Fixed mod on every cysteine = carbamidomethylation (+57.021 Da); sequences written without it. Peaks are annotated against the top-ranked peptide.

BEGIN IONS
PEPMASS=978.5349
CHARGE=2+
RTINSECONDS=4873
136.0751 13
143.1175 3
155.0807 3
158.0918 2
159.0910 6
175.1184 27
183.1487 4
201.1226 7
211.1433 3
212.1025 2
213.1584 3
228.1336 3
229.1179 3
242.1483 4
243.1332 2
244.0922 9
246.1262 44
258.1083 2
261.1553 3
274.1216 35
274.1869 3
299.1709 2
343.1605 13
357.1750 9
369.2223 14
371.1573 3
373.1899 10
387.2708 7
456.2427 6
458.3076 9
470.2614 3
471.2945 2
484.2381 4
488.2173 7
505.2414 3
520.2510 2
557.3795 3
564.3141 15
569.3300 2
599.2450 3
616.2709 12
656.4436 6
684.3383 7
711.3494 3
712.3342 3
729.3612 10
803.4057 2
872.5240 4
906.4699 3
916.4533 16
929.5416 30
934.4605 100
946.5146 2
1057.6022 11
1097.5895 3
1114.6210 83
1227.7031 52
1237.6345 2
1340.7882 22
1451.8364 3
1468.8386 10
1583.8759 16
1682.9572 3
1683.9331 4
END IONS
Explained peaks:
175.1184,y1+ +R
274.1869,y2+ +V
387.2708,y3+ +L
458.3076,y4+ +A
557.3795,y5+ +V
656.4436,y6+ +V
872.5240,y8+ +SE
929.5416,y9+ +G
1057.6022,y10+ +Q
1114.6210,y11+ +G
1227.7031,y12+ +L
1340.7882,y13+ +L
1468.8386,y14+ +Q
1583.8759,y15+ +D
1682.9572,y16+ +V
274.1216,b2+ +CI
373.1899,b3+ +V
488.2173,b4+ +D
616.2709,b5+ +Q
729.3612,b6+ +L
158.0918,y1-NH3+
1097.5895,y11-NH3+
599.2450,b5-NH3+
711.3494,b6-H2O+
712.3342,b6-NH3+
246.1262,a2+
201.1226,internal-EV-CO
213.1584,internal-IV
229.1179,internal-EV
242.1483,internal-QL
244.0922,internal-DQ
299.1709,internal-LGQ
343.1605,internal-VDQ
357.1750,internal-DQL
456.2427,internal-IVDQ
470.2614,internal-DQLL
Best match: CIVDQLLGQGSEVVALVR, confident
Modified residues: only the fixed ones | Chemical formula: C84H146N24O27S | Monoisotopic mass: 1955.0510 Da | Precursor error: +2.2 ppm | Explained intensity: 68% | Cleavages seen: 15 of 17 | Residues whose order the peaks leave open: C1-I2, S11-E12

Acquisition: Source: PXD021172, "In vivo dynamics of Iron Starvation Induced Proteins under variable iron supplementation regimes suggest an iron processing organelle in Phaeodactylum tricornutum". This one is from Phaeodactylum tricornutum. Experimental condition: material: cells. The digestion used trypsin. Instrument | Q Exactive Plus.